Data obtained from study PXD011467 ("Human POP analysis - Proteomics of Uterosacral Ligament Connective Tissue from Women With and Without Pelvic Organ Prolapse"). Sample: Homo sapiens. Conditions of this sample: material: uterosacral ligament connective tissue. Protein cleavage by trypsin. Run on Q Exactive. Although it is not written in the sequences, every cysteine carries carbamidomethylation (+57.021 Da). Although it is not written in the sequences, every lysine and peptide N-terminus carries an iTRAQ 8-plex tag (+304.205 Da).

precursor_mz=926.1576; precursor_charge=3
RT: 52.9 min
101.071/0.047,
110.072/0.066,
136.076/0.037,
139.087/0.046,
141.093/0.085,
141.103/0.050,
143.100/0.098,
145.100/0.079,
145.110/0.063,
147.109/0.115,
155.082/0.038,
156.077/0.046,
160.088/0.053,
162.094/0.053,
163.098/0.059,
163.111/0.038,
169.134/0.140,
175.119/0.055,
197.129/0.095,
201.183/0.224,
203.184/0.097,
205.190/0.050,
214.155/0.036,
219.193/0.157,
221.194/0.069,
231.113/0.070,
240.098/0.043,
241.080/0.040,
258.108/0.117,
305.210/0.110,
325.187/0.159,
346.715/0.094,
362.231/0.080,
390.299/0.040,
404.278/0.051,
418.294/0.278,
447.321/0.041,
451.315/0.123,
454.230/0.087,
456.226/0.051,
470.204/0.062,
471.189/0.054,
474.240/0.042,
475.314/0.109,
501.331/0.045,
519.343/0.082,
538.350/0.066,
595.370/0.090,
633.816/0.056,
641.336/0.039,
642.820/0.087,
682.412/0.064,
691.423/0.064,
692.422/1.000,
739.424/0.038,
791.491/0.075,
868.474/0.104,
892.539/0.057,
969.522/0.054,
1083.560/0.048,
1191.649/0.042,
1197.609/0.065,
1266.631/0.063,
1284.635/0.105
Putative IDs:
1. ITYGETGGNSPVQEFTVPGSK - 0.99
Theoretical neutral mass: 2775.4540 Da; Share of listed intensity explained: 58%; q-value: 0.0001; Source protein: Fibronectin (FN1, P02751); Organism: Homo sapiens; Precursor neutral mass: 2775.451 Da; Order not shown by the fragments: P11-F15
Peak annotations:
immonium Q 101.071
immonium Y 136.076
int(PG) 155.082
int(PV-CO) 169.134
int(PV) 197.129
int(QE-H2O) 240.098
int(QE) 258.108
tag ion 305.210
int(PVQ) 325.187
y4 2+ 346.715
a1 390.299
b1 418.294
y1 451.315
int(PVQE) 454.230
b2-H2O 501.331
b2 519.343
y2 538.350
y3 595.370
b3 682.412
y4 692.422
b4 739.424
y5 791.491
b5 868.474
y6 892.539
b6 969.522
b8 1083.560
b9 1197.609
b10-H2O 1266.631
b10 1284.635